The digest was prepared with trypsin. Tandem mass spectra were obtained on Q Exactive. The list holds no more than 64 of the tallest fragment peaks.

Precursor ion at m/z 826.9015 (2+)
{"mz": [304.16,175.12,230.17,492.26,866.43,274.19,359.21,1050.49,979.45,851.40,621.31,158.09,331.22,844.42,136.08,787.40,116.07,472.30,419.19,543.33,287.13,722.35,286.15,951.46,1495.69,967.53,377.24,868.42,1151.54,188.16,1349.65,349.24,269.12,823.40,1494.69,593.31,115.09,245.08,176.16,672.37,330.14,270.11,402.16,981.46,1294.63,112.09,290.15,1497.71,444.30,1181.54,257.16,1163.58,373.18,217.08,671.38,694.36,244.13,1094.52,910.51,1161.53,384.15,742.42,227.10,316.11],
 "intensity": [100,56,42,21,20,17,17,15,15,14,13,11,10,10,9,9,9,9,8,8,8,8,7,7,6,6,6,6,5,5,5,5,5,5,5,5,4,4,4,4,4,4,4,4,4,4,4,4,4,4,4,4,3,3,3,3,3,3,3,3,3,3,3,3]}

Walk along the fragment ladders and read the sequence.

With a charge of 2+, the precursor at m/z 826.9015 amounts to 1651.788 Da as a neutral molecule.

From a start of water plus a proton (19.018), the y ions read from the C-terminal end:
y1 175.12: +156.10 = R
y2 304.16: +129.04 = E
y3 419.19: +115.03 = possibly D
y? 1161.53: +742.34 = a gap, left open
Last y -> MH+ (whole peptide): 491.27 = possibly D + F, after taking off the terminal +229.16

Beginning at a proton (1.007), read the b ions from the N-terminus:
b1 377.24: +376.23 = F with the terminal +229.16
b2 492.26: +115.02 = D
b3 621.31: +129.05 = E
b4 722.35: +101.04 = T
b5 851.40: +129.05 = E
b6 979.45: +128.05 = Q
b7 1050.49: +71.04 = A
b8 1163.58: +113.09 = L/I
b? 1349.65: +186.07 = possibly W, or A + D, or E + G
From the final b ion to the whole peptide (MH+ minus water): 285.14 = possibly E + R, or V + W

Given the precursor mass, the b ion at 1163.58 and the y ion at 419.19 break bonds that are 71.03 apart: A

These singly charged ions give only part of the sequence: [TMT6plex]-FDETEQALA[115.03]ER. I and L are not distinguished.

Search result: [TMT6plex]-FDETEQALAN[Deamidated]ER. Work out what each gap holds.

Gap 115.03 -> N[Deamidated] (115.027)
Calculated mass 1651.789 Da; observed 1651.788 Da.

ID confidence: very high
Fragment ions: [(175.12, "y1"), (304.16, "y2"), (419.19, "y3"), (1161.53, "y10"), (377.24, "b1"), (492.26, "b2"), (621.31, "b3"), (722.35, "b4"), (851.40, "b5"), (979.45, "b6"), (1050.49, "b7"), (1163.58, "b8"), (1349.65, "b10"), (158.09, "y1-NH3"), (286.15, "y2-H2O"), (287.13, "y2-NH3"), (402.16, "y3-NH3"), (349.24, "a1"), (593.31, "a3"), (694.36, "a4"), (823.40, "a5"), (951.46, "a6"), (217.08, "internal DE-CO"), (245.08, "internal DE"), (316.11, "internal AN[Deamidated]E"), (112.09, "imm R-NH3"), (230.17, "whole tag")]